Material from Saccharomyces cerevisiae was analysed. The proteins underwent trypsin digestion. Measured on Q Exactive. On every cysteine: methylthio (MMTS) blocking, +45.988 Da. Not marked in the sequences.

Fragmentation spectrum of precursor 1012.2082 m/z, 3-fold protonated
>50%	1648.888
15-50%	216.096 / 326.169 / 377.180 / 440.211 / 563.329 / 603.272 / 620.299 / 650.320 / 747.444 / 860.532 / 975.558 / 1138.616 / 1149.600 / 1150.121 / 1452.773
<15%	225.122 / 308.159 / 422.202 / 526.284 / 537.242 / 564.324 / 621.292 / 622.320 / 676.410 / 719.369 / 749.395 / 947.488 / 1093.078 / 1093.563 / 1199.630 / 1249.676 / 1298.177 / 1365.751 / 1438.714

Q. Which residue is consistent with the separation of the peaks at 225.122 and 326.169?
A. Between the peaks lies a gap of 101.047, matching threonine (T), for which the residue mass is 101.048.

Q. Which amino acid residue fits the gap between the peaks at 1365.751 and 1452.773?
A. The residue mass of serine (S) is 87.032, which matches the gap of 87.022.

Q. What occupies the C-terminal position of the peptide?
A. R = arginine.

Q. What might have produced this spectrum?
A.
  [Gln->pyro-Glu]-QITNPTVLDNLGHPVSGGLYDLALGAFLR (high, 99%)

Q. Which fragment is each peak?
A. TN internal 216.096, b2+ 225.122, b3-H2O+ 308.159, b3+ 326.169, b4-H2O+ 422.202, b4+ 440.211, PTVLD internal 526.284, y5+ 563.329, b6-H2O+ 620.299, b6-NH3+ 621.292, y6+ 676.410, b7-H2O+ 719.369, y7+ 747.444, y8+ 860.532, b9-H2O+ 947.488, y9+ 975.558, y21++ 1093.078, y10+ 1138.616, y22++ 1149.600, y24++ 1249.676, y25++ 1298.177, y13+ 1365.751, y14+ 1452.773, y16+ 1648.888

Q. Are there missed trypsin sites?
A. No missed sites.

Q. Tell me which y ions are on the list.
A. y5, y6, y7, y8, y9, y10, y13, y14, y16, y21, y22, y24 and y25.